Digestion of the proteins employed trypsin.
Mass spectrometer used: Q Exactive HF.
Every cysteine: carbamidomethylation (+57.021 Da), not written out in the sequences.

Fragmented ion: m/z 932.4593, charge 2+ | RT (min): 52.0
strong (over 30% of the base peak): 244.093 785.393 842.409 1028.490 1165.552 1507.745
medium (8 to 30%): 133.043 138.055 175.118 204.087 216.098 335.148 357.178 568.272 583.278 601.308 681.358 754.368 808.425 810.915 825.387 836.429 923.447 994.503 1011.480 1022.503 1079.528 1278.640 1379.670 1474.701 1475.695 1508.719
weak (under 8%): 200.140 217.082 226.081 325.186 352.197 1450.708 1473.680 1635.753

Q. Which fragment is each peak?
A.
842.409	y8
1028.490	y9
1165.552	y10
244.093	b2
785.393	y7
1507.745	y14
836.429	b8
1278.640	y11
601.308	y5
175.118	y1
810.915	y15²⁺
357.178	b3
216.098	a2
1379.670	y12
1022.503	b9
583.278	y10²⁺
754.368	y14²⁺
923.447	precursor-H2O²⁺
1079.528	b10
681.358	b7-H2O
1011.480	y9-NH3
825.387	y8-NH3
568.272	b6-H2O
226.081	b2-H2O
1450.708	y13
352.197	int TLH

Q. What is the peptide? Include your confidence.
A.
#1 NEIGATLHWGPSPSQNR (confidence 99%)

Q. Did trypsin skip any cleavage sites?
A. No missed sites.

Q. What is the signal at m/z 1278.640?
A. That's y11 at m/z 1278.640, in other words the last 11 residues (LHWGPSPSQNR), charge 1+.